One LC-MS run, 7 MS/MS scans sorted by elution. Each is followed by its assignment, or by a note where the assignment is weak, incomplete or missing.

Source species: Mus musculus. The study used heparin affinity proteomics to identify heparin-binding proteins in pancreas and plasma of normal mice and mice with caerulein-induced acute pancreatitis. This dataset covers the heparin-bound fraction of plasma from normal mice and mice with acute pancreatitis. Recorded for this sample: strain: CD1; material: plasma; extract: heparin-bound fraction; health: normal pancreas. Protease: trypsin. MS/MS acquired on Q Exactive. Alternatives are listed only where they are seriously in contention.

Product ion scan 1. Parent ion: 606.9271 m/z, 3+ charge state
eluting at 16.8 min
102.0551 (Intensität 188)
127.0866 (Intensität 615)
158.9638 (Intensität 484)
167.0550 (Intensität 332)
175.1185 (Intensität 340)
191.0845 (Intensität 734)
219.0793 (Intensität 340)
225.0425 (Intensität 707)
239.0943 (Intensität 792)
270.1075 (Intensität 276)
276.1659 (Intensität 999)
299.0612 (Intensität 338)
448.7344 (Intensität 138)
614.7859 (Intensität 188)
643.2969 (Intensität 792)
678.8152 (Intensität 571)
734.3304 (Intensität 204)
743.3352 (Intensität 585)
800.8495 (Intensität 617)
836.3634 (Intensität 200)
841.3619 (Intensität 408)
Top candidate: M(+15.99)ADEAGSEAH(+57.02)REGETR
Posterior probability: 40%
Other contenders: M(+15.99)ADEAGSE(+57.02)AHREGETR (10%); M(+15.99)ADEAGSEAHRE(+57.02)GETR (10%); M(+15.99)ADEAGSEAHREGE(+57.02)TR (10%)
Neutral mass: 1817.759 Da
Peak assignments for the leading candidate:
102.0551 (Intensität 188) (immonium E)
127.0866 (Intensität 615) (unknown)
158.9638 (Intensität 484) (unknown)
167.0550 (Intensität 332) (unknown)
175.1185 (Intensität 340) (y1)
191.0845 (Intensität 734) (a2)
219.0793 (Intensität 340) (b2)
225.0425 (Intensität 707) (unknown)
239.0943 (Intensität 792) (unknown)
270.1075 (Intensität 276) (b3-CH4SO)
276.1659 (Intensität 999) (y2)
299.0612 (Intensität 338) (unknown)
448.7344 (Intensität 138) (unknown)
614.7859 (Intensität 188) (y10²⁺)
643.2969 (Intensität 792) (y11²⁺)
678.8152 (Intensität 571) (y12²⁺)
734.3304 (Intensität 204) (y13-H2O²⁺)
743.3352 (Intensität 585) (y13²⁺)
800.8495 (Intensität 617) (y14²⁺)
836.3634 (Intensität 200) (y15²⁺)
841.3619 (Intensität 408) (unknown)

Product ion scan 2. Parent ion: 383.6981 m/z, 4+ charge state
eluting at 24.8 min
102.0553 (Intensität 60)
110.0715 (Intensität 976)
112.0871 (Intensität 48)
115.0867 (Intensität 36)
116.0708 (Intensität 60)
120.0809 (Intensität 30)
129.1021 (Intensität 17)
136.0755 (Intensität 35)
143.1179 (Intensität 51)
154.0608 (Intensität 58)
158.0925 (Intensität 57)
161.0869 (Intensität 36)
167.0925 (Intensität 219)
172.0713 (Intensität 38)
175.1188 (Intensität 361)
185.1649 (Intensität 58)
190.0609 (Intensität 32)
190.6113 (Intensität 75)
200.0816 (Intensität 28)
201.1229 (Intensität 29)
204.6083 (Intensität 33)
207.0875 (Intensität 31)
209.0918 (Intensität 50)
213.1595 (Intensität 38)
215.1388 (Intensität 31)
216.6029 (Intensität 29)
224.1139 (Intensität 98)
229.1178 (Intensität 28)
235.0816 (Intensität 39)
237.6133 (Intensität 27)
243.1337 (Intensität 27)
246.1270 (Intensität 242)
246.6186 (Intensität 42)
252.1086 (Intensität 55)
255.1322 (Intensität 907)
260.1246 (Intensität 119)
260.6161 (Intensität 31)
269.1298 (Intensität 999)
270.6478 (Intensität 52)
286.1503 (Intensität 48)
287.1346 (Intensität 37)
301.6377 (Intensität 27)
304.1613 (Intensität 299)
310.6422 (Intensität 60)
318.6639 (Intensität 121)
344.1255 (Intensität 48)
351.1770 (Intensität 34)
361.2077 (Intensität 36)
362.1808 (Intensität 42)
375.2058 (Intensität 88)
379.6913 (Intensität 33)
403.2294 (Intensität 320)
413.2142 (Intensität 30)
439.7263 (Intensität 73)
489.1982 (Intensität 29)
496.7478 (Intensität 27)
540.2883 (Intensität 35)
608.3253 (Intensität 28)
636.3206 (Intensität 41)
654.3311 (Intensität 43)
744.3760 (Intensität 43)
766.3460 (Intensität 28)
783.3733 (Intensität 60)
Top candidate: ERGH(+57.02)VLENHVER
Posterior probability: 40%
Other contenders: (+57.02)-ERGHVLENHVER (20%); E(+57.02)RGHVLENHVER (10%)
Neutral mass: 1530.763 Da
Peak assignments for the leading candidate:
102.0553 (Intensität 60) (a1)
110.0715 (Intensität 976) (immonium H)
112.0871 (Intensität 48) (immonium R-NH3)
115.0867 (Intensität 36) (unknown)
116.0708 (Intensität 60) (unknown)
120.0809 (Intensität 30) (unknown)
129.1021 (Intensität 17) (unknown)
136.0755 (Intensität 35) (unknown)
143.1179 (Intensität 51) (unknown)
154.0608 (Intensität 58) (unknown)
158.0925 (Intensität 57) (y1-NH3)
161.0869 (Intensität 36) (unknown)
167.0925 (Intensität 219) (unknown)
172.0713 (Intensität 38) (unknown)
175.1188 (Intensität 361) (y1)
185.1649 (Intensität 58) (int VL-CO)
190.0609 (Intensität 32) (unknown)
190.6113 (Intensität 75) (unknown)
200.0816 (Intensität 28) (unknown)
201.1229 (Intensität 29) (int VE-CO)
204.6083 (Intensität 33) (unknown)
207.0875 (Intensität 31) (unknown)
209.0918 (Intensität 50) (unknown)
213.1595 (Intensität 38) (int VL)
215.1388 (Intensität 31) (int LE-CO)
216.6029 (Intensität 29) (unknown)
224.1139 (Intensität 98) (int GH(+57.02)-CO)
229.1178 (Intensität 28) (int VE)
235.0816 (Intensität 39) (unknown)
237.6133 (Intensität 27) (unknown)
243.1337 (Intensität 27) (int LE)
246.1270 (Intensität 242) (unknown)
246.6186 (Intensität 42) (unknown)
252.1086 (Intensität 55) (int GH(+57.02))
255.1322 (Intensität 907) (unknown)
260.1246 (Intensität 119) (b4-H2O²⁺)
260.6161 (Intensität 31) (b4-NH3²⁺)
269.1298 (Intensität 999) (b4²⁺)
270.6478 (Intensität 52) (y4²⁺)
286.1503 (Intensität 48) (b2)
287.1346 (Intensität 37) (y2-NH3)
301.6377 (Intensität 27) (unknown)
304.1613 (Intensität 299) (y2)
310.6422 (Intensität 60) (unknown)
318.6639 (Intensität 121) (b5²⁺)
344.1255 (Intensität 48) (unknown)
351.1770 (Intensität 34) (int GH(+57.02)V)
361.2077 (Intensität 36) (unknown)
362.1808 (Intensität 42) (unknown)
375.2058 (Intensität 88) (b6²⁺)
379.6913 (Intensität 33) (unknown)
403.2294 (Intensität 320) (y3)
413.2142 (Intensität 30) (unknown)
439.7263 (Intensität 73) (b7²⁺)
489.1982 (Intensität 29) (unknown)
496.7478 (Intensität 27) (b8²⁺)
540.2883 (Intensität 35) (y4)
608.3253 (Intensität 28) (a5)
636.3206 (Intensität 41) (b5)
654.3311 (Intensität 43) (y5)
744.3760 (Intensität 43) (unknown)
766.3460 (Intensität 28) (y6-NH3)
783.3733 (Intensität 60) (y6)

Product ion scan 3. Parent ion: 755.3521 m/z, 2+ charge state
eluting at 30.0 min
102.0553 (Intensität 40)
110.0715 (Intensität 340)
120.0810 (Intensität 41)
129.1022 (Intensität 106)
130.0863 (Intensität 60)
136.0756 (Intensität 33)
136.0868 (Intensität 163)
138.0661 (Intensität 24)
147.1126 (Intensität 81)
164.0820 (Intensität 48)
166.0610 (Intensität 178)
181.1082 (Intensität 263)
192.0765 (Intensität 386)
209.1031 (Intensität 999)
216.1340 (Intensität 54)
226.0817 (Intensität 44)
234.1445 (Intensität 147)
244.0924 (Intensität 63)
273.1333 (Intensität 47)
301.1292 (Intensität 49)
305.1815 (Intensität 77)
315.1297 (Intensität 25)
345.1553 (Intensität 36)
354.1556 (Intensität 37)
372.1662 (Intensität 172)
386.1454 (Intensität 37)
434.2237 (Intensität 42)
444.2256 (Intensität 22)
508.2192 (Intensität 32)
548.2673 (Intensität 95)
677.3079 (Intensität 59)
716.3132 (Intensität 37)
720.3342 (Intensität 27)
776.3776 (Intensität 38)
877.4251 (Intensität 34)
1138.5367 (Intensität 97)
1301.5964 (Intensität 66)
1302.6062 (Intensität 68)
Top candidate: AHYGGFTVQ(+0.98)NEASK
Posterior probability: 90%
Other contenders: AHYGGFTVQN(+0.98)EASK (5%)
PTMs: deamidation on Q9 | Precursor mass error: +0.0 ppm | Neutral mass: 1508.690 Da | Order not fixed by the main ion series: A1-H2, G4-F6
Peak assignments for the leading candidate:
102.0553 (Intensität 40) (immonium E)
110.0715 (Intensität 340) (immonium H)
120.0810 (Intensität 41) (immonium F)
129.1022 (Intensität 106) (y1-H2O)
130.0863 (Intensität 60) (y1-NH3)
136.0756 (Intensität 33) (immonium Y)
136.0868 (Intensität 163) (unknown)
138.0661 (Intensität 24) (unknown)
147.1126 (Intensität 81) (y1)
164.0820 (Intensität 48) (unknown)
166.0610 (Intensität 178) (unknown)
181.1082 (Intensität 263) (a2)
192.0765 (Intensität 386) (unknown)
209.1031 (Intensität 999) (b2)
216.1340 (Intensität 54) (y2-H2O)
226.0817 (Intensität 44) (unknown)
234.1445 (Intensität 147) (y2)
244.0924 (Intensität 63) (int Q(+0.98)N)
273.1333 (Intensität 47) (int HY-CO)
301.1292 (Intensität 49) (int HY)
305.1815 (Intensität 77) (y3)
315.1297 (Intensität 25) (int NEA)
345.1553 (Intensität 36) (unknown)
354.1556 (Intensität 37) (b3-H2O)
372.1662 (Intensität 172) (b3)
386.1454 (Intensität 37) (unknown)
434.2237 (Intensität 42) (y4)
444.2256 (Intensität 22) (unknown)
508.2192 (Intensität 32) (unknown)
548.2673 (Intensität 95) (y5)
677.3079 (Intensität 59) (y6)
716.3132 (Intensität 37) (b7-H2O)
720.3342 (Intensität 27) (unknown)
776.3776 (Intensität 38) (y7)
877.4251 (Intensität 34) (y8)
1138.5367 (Intensität 97) (y11)
1301.5964 (Intensität 66) (y12)
1302.6062 (Intensität 68) (y12 M+1)

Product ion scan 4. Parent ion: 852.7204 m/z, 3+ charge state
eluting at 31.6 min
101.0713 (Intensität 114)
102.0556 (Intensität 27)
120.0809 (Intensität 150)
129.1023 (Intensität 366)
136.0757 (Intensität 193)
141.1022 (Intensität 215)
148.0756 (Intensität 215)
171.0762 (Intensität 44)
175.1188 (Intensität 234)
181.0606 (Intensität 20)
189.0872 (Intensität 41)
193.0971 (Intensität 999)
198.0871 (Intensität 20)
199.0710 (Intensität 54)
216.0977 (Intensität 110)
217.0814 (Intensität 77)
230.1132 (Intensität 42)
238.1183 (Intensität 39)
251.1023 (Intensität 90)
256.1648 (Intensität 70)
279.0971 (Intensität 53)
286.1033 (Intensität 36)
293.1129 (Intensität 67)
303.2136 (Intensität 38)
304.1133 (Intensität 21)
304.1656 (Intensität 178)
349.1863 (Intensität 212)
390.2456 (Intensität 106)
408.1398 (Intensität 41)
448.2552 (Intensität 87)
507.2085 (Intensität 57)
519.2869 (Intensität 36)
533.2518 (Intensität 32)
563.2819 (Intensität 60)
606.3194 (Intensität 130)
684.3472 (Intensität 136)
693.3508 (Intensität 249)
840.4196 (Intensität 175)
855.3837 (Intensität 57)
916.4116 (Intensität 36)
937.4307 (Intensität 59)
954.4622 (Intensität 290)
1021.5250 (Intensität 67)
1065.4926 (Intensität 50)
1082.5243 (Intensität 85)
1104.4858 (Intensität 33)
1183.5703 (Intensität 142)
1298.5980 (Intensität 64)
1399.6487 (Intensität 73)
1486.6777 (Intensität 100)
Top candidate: (+57.02)-YKVDYESQSTDTQNFSSESKR
Posterior probability: 70%
Neutral mass: 2555.139 Da
Peak assignments:
101.0713 (Intensität 114) (immonium Q)
102.0556 (Intensität 27) (immonium E)
120.0809 (Intensität 150) (immonium F)
129.1023 (Intensität 366) (unknown)
136.0757 (Intensität 193) (immonium Y)
141.1022 (Intensität 215) (unknown)
148.0756 (Intensität 215) (unknown)
171.0762 (Intensität 44) (int ST-H2O)
175.1188 (Intensität 234) (y1)
181.0606 (Intensität 20) (unknown)
189.0872 (Intensität 41) (int ST)
193.0971 (Intensität 999) (a1)
198.0871 (Intensität 20) (int SQ-H2O)
199.0710 (Intensität 54) (int ES-H2O)
216.0977 (Intensität 110) (int SQ)
217.0814 (Intensität 77) (int ES)
230.1132 (Intensität 42) (int TQ)
238.1183 (Intensität 39) (unknown)
251.1023 (Intensität 90) (int DY-CO)
256.1648 (Intensität 70) (unknown)
279.0971 (Intensität 53) (int DY)
286.1033 (Intensität 36) (int STD-H2O)
293.1129 (Intensität 67) (int YE)
303.2136 (Intensität 38) (y2)
304.1133 (Intensität 21) (int STD)
304.1656 (Intensität 178) (unknown)
349.1863 (Intensität 212) (b2)
390.2456 (Intensität 106) (y3)
408.1398 (Intensität 41) (int DYE)
448.2552 (Intensität 87) (b3)
507.2085 (Intensität 57) (int VDYE)
519.2869 (Intensität 36) (y4)
533.2518 (Intensität 32) (y9-NH3²⁺)
563.2819 (Intensität 60) (b4)
606.3194 (Intensität 130) (y5)
684.3472 (Intensität 136) (unknown)
693.3508 (Intensität 249) (y6)
840.4196 (Intensität 175) (y7)
855.3837 (Intensität 57) (b6)
916.4116 (Intensität 36) (unknown)
937.4307 (Intensität 59) (y8-NH3)
954.4622 (Intensität 290) (y8)
1021.5250 (Intensität 67) (unknown)
1065.4926 (Intensität 50) (y9-NH3)
1082.5243 (Intensität 85) (y9)
1104.4858 (Intensität 33) (y19²⁺)
1183.5703 (Intensität 142) (y10)
1298.5980 (Intensität 64) (y11)
1399.6487 (Intensität 73) (y12)
1486.6777 (Intensität 100) (y13)

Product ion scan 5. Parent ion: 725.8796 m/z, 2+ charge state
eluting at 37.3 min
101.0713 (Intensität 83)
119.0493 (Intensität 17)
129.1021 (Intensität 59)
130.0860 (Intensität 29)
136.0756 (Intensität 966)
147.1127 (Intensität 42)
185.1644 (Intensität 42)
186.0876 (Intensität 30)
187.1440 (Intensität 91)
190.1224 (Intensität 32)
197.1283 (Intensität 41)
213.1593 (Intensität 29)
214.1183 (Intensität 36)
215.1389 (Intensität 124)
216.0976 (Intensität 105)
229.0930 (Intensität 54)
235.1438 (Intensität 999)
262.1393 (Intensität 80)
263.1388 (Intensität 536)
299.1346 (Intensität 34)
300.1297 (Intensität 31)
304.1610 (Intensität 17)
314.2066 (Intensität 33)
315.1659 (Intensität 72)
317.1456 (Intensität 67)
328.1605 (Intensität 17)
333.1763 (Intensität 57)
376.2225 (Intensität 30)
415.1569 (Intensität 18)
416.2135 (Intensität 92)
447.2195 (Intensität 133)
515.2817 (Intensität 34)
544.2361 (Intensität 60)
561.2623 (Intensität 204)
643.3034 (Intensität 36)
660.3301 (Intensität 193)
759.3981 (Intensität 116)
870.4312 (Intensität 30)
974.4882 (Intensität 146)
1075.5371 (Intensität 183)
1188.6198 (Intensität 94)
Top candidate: YVITSQVVNNADK
Posterior probability: 99%
PTMs: none | Precursor mass error: -1.2 ppm | Neutral mass: 1449.745 Da | Specificity: one end was not made by the enzyme | Order not fixed by the main ion series: Y1-V2, S5-Q6
Peak assignments:
101.0713 (Intensität 83) (immonium Q)
119.0493 (Intensität 17) (unknown)
129.1021 (Intensität 59) (y1-H2O)
130.0860 (Intensität 29) (y1-NH3)
136.0756 (Intensität 966) (immonium Y)
147.1127 (Intensität 42) (y1)
185.1644 (Intensität 42) (int VI-CO)
186.0876 (Intensität 30) (int NA)
187.1440 (Intensität 91) (int IT-CO)
190.1224 (Intensität 32) (unknown)
197.1283 (Intensität 41) (int IT-H2O)
213.1593 (Intensität 29) (int VI)
214.1183 (Intensität 36) (int VN)
215.1389 (Intensität 124) (int IT)
216.0976 (Intensität 105) (int SQ)
229.0930 (Intensität 54) (int NN)
235.1438 (Intensität 999) (a2)
262.1393 (Intensität 80) (y2)
263.1388 (Intensität 536) (b2)
299.1346 (Intensität 34) (int TSQ-H2O)
300.1297 (Intensität 31) (int NNA)
304.1610 (Intensität 17) (unknown)
314.2066 (Intensität 33) (int VIT)
315.1659 (Intensität 72) (y3-H2O)
317.1456 (Intensität 67) (int TSQ)
328.1605 (Intensität 17) (int VNN)
333.1763 (Intensität 57) (y3)
376.2225 (Intensität 30) (b3)
415.1569 (Intensität 18) (int NNAD)
416.2135 (Intensität 92) (int TSQV)
447.2195 (Intensität 133) (y4)
515.2817 (Intensität 34) (unknown)
544.2361 (Intensität 60) (y5-NH3)
561.2623 (Intensität 204) (y5)
643.3034 (Intensität 36) (y6-NH3)
660.3301 (Intensität 193) (y6)
759.3981 (Intensität 116) (y7)
870.4312 (Intensität 30) (y8-NH3)
974.4882 (Intensität 146) (y9)
1075.5371 (Intensität 183) (y10)
1188.6198 (Intensität 94) (y11)

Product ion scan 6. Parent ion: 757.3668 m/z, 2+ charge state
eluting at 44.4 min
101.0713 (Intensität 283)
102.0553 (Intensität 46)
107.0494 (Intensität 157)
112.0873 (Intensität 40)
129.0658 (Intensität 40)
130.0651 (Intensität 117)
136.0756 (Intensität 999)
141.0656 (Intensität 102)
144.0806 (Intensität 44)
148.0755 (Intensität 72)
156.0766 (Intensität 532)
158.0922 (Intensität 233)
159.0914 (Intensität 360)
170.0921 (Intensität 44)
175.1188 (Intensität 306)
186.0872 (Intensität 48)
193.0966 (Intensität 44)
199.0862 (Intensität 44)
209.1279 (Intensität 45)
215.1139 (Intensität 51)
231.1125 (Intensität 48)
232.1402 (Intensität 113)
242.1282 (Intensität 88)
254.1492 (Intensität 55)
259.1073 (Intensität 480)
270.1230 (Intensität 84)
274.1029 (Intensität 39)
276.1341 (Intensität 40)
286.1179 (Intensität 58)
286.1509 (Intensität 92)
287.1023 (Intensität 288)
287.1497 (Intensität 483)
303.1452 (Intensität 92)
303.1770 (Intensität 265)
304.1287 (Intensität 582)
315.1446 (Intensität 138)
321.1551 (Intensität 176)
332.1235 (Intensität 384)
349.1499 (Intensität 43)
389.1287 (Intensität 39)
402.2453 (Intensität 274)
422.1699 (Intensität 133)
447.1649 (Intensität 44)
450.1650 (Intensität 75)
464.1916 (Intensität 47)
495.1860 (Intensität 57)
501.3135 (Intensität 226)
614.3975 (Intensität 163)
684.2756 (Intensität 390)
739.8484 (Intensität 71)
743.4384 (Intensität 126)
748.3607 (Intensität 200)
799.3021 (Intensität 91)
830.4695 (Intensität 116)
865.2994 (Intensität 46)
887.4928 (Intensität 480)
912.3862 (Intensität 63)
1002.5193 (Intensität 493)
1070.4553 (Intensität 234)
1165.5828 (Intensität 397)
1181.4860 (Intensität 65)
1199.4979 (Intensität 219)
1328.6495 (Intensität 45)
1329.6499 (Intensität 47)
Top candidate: (+57.02)-QYYDGSEIVVAGR
Posterior probability: 80%
Neutral mass: 1512.719 Da
Peak assignments:
101.0713 (Intensität 283) (immonium Q)
102.0553 (Intensität 46) (immonium E)
107.0494 (Intensität 157) (unknown)
112.0873 (Intensität 40) (immonium R-NH3)
129.0658 (Intensität 40) (int AG)
130.0651 (Intensität 117) (unknown)
136.0756 (Intensität 999) (immonium Y)
141.0656 (Intensität 102) (unknown)
144.0806 (Intensität 44) (unknown)
148.0755 (Intensität 72) (unknown)
156.0766 (Intensität 532) (unknown)
158.0922 (Intensität 233) (a1)
159.0914 (Intensität 360) (unknown)
170.0921 (Intensität 44) (unknown)
175.1188 (Intensität 306) (y1)
186.0872 (Intensität 48) (b1)
193.0966 (Intensität 44) (unknown)
199.0862 (Intensität 44) (unknown)
209.1279 (Intensität 45) (unknown)
215.1139 (Intensität 51) (y2-NH3)
231.1125 (Intensität 48) (unknown)
232.1402 (Intensität 113) (y2)
242.1282 (Intensität 88) (unknown)
254.1492 (Intensität 55) (unknown)
259.1073 (Intensität 480) (unknown)
270.1230 (Intensität 84) (unknown)
274.1029 (Intensität 39) (int GSE)
276.1341 (Intensität 40) (unknown)
286.1179 (Intensität 58) (unknown)
286.1509 (Intensität 92) (y3-NH3)
287.1023 (Intensität 288) (unknown)
287.1497 (Intensität 483) (unknown)
303.1452 (Intensität 92) (unknown)
303.1770 (Intensität 265) (y3)
304.1287 (Intensität 582) (unknown)
315.1446 (Intensität 138) (unknown)
321.1551 (Intensität 176) (a2)
332.1235 (Intensität 384) (b2-NH3)
349.1499 (Intensität 43) (b2)
389.1287 (Intensität 39) (int DGSE)
402.2453 (Intensität 274) (y4)
422.1699 (Intensität 133) (unknown)
447.1649 (Intensität 44) (unknown)
450.1650 (Intensität 75) (unknown)
464.1916 (Intensität 47) (unknown)
495.1860 (Intensität 57) (b3-NH3)
501.3135 (Intensität 226) (y5)
614.3975 (Intensität 163) (y6)
684.2756 (Intensität 390) (unknown)
739.8484 (Intensität 71) (unknown)
743.4384 (Intensität 126) (y7)
748.3607 (Intensität 200) (precursor-H2O²⁺)
799.3021 (Intensität 91) (unknown)
830.4695 (Intensität 116) (y8)
865.2994 (Intensität 46) (unknown)
887.4928 (Intensität 480) (y9)
912.3862 (Intensität 63) (unknown)
1002.5193 (Intensität 493) (y10)
1070.4553 (Intensität 234) (unknown)
1165.5828 (Intensität 397) (y11)
1181.4860 (Intensität 65) (unknown)
1199.4979 (Intensität 219) (unknown)
1328.6495 (Intensität 45) (y12)
1329.6499 (Intensität 47) (y12 M+1)

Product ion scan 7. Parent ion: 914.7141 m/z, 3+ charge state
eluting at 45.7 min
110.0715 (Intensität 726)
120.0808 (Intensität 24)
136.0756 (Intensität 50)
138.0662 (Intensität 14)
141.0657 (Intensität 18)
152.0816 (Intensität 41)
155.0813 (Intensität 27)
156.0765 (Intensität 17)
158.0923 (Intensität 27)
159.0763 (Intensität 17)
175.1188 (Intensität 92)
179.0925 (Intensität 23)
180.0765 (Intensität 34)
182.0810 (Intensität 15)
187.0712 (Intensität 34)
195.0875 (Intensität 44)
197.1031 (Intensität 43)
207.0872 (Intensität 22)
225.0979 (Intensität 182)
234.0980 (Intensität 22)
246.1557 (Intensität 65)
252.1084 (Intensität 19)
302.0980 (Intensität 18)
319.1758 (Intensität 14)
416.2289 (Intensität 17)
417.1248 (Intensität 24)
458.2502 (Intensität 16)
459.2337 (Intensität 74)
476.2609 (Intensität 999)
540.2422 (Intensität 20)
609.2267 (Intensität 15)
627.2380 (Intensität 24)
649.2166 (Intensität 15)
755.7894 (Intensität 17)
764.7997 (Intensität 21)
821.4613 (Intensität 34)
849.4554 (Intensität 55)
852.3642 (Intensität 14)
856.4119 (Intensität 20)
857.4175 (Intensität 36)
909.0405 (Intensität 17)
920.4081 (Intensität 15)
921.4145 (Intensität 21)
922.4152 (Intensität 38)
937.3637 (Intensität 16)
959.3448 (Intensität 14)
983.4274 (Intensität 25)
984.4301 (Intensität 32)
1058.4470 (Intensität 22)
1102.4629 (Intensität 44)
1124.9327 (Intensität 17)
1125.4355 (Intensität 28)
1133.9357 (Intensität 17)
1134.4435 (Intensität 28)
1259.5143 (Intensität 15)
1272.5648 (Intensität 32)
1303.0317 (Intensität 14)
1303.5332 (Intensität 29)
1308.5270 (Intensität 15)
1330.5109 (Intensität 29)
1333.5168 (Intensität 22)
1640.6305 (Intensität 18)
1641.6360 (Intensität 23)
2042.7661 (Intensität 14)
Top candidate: HSGTEDFYPYNHGISYTC(+57.02)DPGFR and a sodium ion in place of a proton (+21.982 Da), position not fixed by the fragments
Posterior probability: 40%
Neutral mass: 2741.120 Da
Peak assignments:
110.0715 (Intensität 726) (immonium H)
120.0808 (Intensität 24) (immonium F)
136.0756 (Intensität 50) (immonium Y)
138.0662 (Intensität 14) (unknown)
141.0657 (Intensität 18) (int GT-H2O)
152.0816 (Intensität 41) (unknown)
155.0813 (Intensität 27) (int PG)
156.0765 (Intensität 17) (unknown)
158.0923 (Intensität 27) (y1-NH3)
159.0763 (Intensität 17) (int GT)
175.1188 (Intensität 92) (y1)
179.0925 (Intensität 23) (unknown)
180.0765 (Intensität 34) (unknown)
182.0810 (Intensität 15) (unknown)
187.0712 (Intensität 34) (unknown)
195.0875 (Intensität 44) (int HG)
197.1031 (Intensität 43) (a2)
207.0872 (Intensität 22) (b2-H2O)
225.0979 (Intensität 182) (b2)
234.0980 (Intensität 22) (unknown)
246.1557 (Intensität 65) (unknown)
252.1084 (Intensität 19) (int NH)
302.0980 (Intensität 18) (unknown)
319.1758 (Intensität 14) (unknown)
416.2289 (Intensität 17) (unknown)
417.1248 (Intensität 24) (unknown)
458.2502 (Intensität 16) (y4-H2O)
459.2337 (Intensität 74) (y4-NH3)
476.2609 (Intensität 999) (y4)
540.2422 (Intensität 20) (unknown)
609.2267 (Intensität 15) (unknown)
627.2380 (Intensität 24) (unknown)
649.2166 (Intensität 15) (b6)
755.7894 (Intensität 17) (b13-NH3²⁺)
764.7997 (Intensität 21) (unknown)
821.4613 (Intensität 34) (unknown)
849.4554 (Intensität 55) (unknown)
852.3642 (Intensität 14) (y7)
856.4119 (Intensität 20) (unknown)
857.4175 (Intensität 36) (unknown)
909.0405 (Intensität 17) (precursor-NH3³⁺)
920.4081 (Intensität 15) (unknown)
921.4145 (Intensität 21) (unknown)
922.4152 (Intensität 38) (unknown)
937.3637 (Intensität 16) (b16-NH3²⁺)
959.3448 (Intensität 14) (b8)
983.4274 (Intensität 25) (unknown)
984.4301 (Intensität 32) (unknown)
1058.4470 (Intensität 22) (unknown)
1102.4629 (Intensität 44) (y9)
1124.9327 (Intensität 17) (b19-H2O²⁺)
1125.4355 (Intensität 28) (b19-NH3²⁺)
1133.9357 (Intensität 17) (b19²⁺)
1134.4435 (Intensität 28) (b19²⁺ M+1)
1259.5143 (Intensität 15) (y21²⁺)
1272.5648 (Intensität 32) (y11)
1303.0317 (Intensität 14) (y22²⁺)
1303.5332 (Intensität 29) (y22²⁺ M+1)
1308.5270 (Intensität 15) (unknown)
1330.5109 (Intensität 29) (unknown)
1333.5168 (Intensität 22) (b11)
1640.6305 (Intensität 18) (unknown)
1641.6360 (Intensität 23) (unknown)
2042.7661 (Intensität 14) (unknown)